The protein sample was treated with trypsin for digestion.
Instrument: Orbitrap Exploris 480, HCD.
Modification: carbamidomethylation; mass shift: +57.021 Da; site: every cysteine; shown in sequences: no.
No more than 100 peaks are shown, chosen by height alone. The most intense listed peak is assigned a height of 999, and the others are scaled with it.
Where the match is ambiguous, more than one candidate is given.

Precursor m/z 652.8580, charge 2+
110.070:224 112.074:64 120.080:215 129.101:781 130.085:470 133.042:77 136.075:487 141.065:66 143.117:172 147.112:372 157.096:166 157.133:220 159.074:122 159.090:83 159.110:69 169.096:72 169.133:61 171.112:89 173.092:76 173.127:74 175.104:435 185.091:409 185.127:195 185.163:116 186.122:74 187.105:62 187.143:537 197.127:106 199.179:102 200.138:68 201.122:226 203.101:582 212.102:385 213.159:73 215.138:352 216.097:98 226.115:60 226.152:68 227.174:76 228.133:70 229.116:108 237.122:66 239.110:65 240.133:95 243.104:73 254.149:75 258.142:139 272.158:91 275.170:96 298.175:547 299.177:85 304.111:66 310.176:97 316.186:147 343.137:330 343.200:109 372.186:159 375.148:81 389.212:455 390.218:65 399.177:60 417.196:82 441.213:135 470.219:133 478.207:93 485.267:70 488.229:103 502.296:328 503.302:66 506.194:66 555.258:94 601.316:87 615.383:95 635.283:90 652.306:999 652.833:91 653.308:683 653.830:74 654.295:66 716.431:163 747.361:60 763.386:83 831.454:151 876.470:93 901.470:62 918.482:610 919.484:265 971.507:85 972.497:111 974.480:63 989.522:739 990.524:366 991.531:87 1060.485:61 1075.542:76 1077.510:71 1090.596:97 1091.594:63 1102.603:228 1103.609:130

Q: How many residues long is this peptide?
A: It contains 12 residues.

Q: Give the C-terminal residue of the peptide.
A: Residue: lysine (K).

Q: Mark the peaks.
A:
mz,ion
147.112,y(1) +K
275.170,y(2) +Q
389.212,y(3) +N
502.296,y(4) +I
615.383,y(5) +I
716.431,y(6) +T
831.454,y(7) +D
918.482,y(8) +S
989.522,y(9) +A
1102.603,y(10) +I
203.101,b(2) +TT
316.186,b(3) +I
129.101,y(1)-H2O
130.085,y(1)-NH3
258.142,y(2)-NH3
372.186,y(3)-NH3
485.267,y(4)-NH3
971.507,y(9)-H2O
972.497,y(9)-NH3
185.091,b(2)-H2O
298.175,b(3)-H2O
175.104,a(2)
254.149,internal IAS-H2O
272.158,internal IAS
304.111,internal SDT
375.148,internal ASDT
417.196,internal SDTI
299.177,b(3)-H2O isotope
390.218,y(3) isotope
503.302,y(4) isotope
919.484,y(8) isotope
990.524,y(9) isotope
991.531,y(9) 2nd isotope
1103.609,y(10) isotope

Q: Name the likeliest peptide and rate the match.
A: TTIASDTIINQK
Match confidence: 99%

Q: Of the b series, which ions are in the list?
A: b2 and b3.

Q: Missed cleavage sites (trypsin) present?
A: None.

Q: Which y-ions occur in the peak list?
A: y1, y2, y3, y4, y5, y6, y7, y8, y9 and y10.

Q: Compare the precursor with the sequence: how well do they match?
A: Using the theoretical m/z of 652.8564, one obtains an error of +2.4 ppm.